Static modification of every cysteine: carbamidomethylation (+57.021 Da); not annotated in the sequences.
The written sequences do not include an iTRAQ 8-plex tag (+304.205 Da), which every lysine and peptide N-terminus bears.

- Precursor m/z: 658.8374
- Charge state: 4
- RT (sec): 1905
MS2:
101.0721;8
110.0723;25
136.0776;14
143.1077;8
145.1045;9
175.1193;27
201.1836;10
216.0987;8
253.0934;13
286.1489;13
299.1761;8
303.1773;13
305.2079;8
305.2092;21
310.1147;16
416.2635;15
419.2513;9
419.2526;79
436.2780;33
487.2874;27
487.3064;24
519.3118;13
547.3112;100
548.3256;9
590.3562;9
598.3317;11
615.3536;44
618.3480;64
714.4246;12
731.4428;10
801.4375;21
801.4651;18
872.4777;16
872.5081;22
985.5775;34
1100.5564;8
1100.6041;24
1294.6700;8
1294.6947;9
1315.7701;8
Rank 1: NQALNTDNYGHDLASVQALQR 99%
Formula: C104[13C]7H178N35[15N]O38 | Calculated monoisotopic mass: 2631.3308 Da | Precursor error: -3.9 ppm | Bond coverage: 15 of 20 | Source protein: Spectrin alpha, non-erythrocytic 1 (SPTAN1, A0ABI8AFI9) | Species: Felis catus | Measured neutral mass: 2631.320 Da
Peaks accounted for:
175.1193	y1
303.1773	y2
416.2635	y3
487.3064	y4
615.3536	y5
714.4246	y6
801.4651	y7
872.5081	y8
985.5775	y9
1100.6041	y10
1294.6947	y12
419.2526	b1
547.3112	b2
618.3480	b3
731.4428	b4
286.1489	y2-NH3
598.3317	y5-NH3
519.3118	a2
590.3562	a3
216.0987	internal NT
253.0934	internal HD
310.1147	internal GHD
101.0721	Q immonium
110.0723	H immonium
136.0776	Y immonium

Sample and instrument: The specimen is from Felis catus. The protein sample was treated with trypsin for digestion. The measurements were made on TripleTOF 5600.